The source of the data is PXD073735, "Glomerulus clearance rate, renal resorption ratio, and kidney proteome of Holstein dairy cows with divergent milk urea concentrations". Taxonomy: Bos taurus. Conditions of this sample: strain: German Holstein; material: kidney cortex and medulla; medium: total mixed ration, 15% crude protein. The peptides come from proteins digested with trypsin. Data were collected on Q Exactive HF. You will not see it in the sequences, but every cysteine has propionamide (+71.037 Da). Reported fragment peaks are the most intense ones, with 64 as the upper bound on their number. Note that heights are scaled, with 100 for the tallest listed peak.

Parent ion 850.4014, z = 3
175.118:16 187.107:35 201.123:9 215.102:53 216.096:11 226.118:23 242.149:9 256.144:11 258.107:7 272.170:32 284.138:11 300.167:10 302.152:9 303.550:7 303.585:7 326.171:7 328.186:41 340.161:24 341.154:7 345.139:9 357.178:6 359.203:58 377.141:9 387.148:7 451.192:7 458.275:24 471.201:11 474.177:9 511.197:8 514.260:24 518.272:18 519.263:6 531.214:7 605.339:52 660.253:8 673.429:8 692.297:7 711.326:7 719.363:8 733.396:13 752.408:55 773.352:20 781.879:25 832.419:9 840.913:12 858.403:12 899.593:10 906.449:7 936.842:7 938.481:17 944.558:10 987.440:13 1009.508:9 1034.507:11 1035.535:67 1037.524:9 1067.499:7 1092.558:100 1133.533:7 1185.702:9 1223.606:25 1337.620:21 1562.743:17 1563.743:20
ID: DVIWSQEEPQNMGPWFFVSPR
Est. probability: 0.99
Calculated monoisotopic mass: 2548.1845 Da; Precursor error: -0.8 ppm; Taxon: Bos taurus; Neutral mass: 2548.182 Da
Matched peaks:
mz,ion
175.118,y_1 +R
272.170,y_2 +P
359.203,y_3 +S
458.275,y_4 +V
605.339,y_5 +F
752.408,y_6 +F
938.481,y_7 +W
1035.535,y_8 +P
518.272,y_8++
1092.558,y_9 +G
1223.606,y_10 +M
1562.743,y_13 +PQN
781.879,y_13++
215.102,b_2 +DV
328.186,b_3 +I
514.260,b_4 +W
858.403,b_7 +SQE
987.440,b_8 +E
187.107,a_2
216.096,internal SQ
226.118,internal PQ
256.144,internal PW-CO
258.107,internal QE
284.138,internal PW
300.167,internal IW
340.161,internal PQN
345.139,internal SQE
387.148,internal QEE
471.201,internal PQNM
1563.743,y_13 iso1